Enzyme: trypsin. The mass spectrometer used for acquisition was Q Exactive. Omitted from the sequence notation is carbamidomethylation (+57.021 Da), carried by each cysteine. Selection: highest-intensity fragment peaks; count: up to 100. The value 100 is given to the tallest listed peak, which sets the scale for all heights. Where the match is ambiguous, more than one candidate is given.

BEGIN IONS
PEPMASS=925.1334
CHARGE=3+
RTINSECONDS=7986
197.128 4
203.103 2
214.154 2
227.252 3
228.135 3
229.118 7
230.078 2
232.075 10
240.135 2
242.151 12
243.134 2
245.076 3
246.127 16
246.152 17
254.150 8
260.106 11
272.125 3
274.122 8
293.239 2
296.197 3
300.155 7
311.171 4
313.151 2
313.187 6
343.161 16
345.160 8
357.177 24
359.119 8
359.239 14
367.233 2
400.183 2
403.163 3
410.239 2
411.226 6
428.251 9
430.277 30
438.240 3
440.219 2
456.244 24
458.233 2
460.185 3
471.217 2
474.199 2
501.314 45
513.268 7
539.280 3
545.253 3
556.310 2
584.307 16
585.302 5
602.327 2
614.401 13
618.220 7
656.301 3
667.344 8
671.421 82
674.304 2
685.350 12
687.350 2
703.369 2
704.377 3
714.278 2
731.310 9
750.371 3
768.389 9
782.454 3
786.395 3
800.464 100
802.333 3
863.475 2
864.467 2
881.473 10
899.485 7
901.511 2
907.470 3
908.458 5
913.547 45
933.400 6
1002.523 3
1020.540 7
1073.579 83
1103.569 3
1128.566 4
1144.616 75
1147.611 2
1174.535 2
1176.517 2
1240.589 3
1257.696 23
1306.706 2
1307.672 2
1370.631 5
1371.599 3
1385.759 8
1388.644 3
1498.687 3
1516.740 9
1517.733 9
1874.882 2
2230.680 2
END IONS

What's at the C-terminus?
Arginine, symbol R.

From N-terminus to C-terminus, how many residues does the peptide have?
Residue count: 27.

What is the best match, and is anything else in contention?
#1 GALDVGATTINDEMQLACIEGIAALAR: 99%

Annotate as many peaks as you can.
203.103 = int(TT), 214.154 = a3, 228.135 = int(IN), 229.118 = int(LD), 230.078 = int(ND), 232.075 = int(AC), 242.151 = b3, 243.134 = int(IE), 245.076 = int(DE), 246.127 = int(CI-CO), 246.152 = y2, 260.106 = int(MQ), 272.125 = int(DVG), 274.122 = int(CI), 300.155 = int(ALD), 313.187 = int(QLA), 343.161 = int(IND), 345.160 = int(LAC), 357.177 = b4, 359.119 = int(NDE), 359.239 = y3, 403.163 = int(CIE), 428.251 = a5, 430.277 = y4, 438.240 = b5-H2O, 456.244 = b5, 460.185 = int(CIEG), 474.199 = int(ACIE), 501.314 = y5, 513.268 = b6, 556.310 = a7, 584.307 = b7, 614.401 = y6, 667.344 = b8-H2O, 671.421 = y7, 685.350 = b8, 768.389 = b9-H2O, 782.454 = y8-H2O, 786.395 = b9, 800.464 = y8, 881.473 = b10-H2O, 899.485 = b10, 913.547 = y9, 1073.579 = y10, 1128.566 = b12, 1144.616 = y11, 1240.589 = b13-NH3, 1257.696 = y12, 1370.631 = b14-H2O, 1371.599 = b14-NH3, 1385.759 = y13, 1388.644 = b14, 1498.687 = b15-H2O

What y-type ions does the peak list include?
y2, y3, y4, y5, y6, y7, y8, y9, y10, y11, y12 and y13.

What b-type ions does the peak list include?
b3, b4, b5, b6, b7, b8, b9, b10, b12 and b14.

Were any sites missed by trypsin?
Zero missed sites.